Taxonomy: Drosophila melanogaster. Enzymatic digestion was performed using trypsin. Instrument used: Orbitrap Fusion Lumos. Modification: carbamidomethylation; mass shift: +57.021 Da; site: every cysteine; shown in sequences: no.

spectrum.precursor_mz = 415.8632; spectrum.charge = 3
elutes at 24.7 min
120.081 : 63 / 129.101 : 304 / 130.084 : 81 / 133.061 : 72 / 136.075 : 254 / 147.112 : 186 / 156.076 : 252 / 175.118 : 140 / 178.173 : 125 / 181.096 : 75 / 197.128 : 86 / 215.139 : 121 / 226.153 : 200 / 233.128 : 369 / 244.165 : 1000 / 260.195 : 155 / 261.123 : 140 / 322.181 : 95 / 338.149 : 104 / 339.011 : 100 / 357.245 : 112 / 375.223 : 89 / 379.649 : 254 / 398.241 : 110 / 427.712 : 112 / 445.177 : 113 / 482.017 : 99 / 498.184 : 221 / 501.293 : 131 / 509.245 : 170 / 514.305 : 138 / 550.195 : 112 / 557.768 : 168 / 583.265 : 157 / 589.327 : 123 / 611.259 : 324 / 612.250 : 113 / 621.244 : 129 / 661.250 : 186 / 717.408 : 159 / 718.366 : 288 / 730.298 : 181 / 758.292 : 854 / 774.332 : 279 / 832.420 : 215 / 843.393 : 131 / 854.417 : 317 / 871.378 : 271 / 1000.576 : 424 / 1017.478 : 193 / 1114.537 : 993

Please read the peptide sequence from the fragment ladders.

The precursor at m/z 415.8632 with charge 3+ has a neutral mass of 1244.568 Da.

y-ion ladder, read starting at the C-terminus, from H2O plus a proton (19.018):
y1 147.112: +128.094 = K
y2 244.165: +97.053 = P
y3 357.245: +113.080 = L/I
y(n) 854.417: +497.172 = residues left unassigned
y(n) 1017.478: +163.061 = Y
y(n) 1114.537: +97.059 = P
Remaining mass between the last y ion and MH+: 131.04 = M

These steps get as far as MPY{497.172}LPK, leaving the gaps open. Each L may be isoleucine.

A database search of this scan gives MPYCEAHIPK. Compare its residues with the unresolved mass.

497.172: C[+57.0215]EAH, 497.169 by calculation
The peptide's calculated mass is 1244.568 Da.

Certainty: 0.99
Labelled peaks: 129.101 y1-H2O | 130.084 y1-NH3 | 136.075 imm(Y) | 147.112 y1 | 226.153 y2-H2O | 244.165 y2 | 357.245 y3 | 427.712 y7++ | 445.177 b7++ | 509.245 y8++ | 550.195 int. PYCE | 557.768 y9++ | 758.292 int. PYCEAH | 854.417 y7 | 1017.478 y8 | 1114.537 y9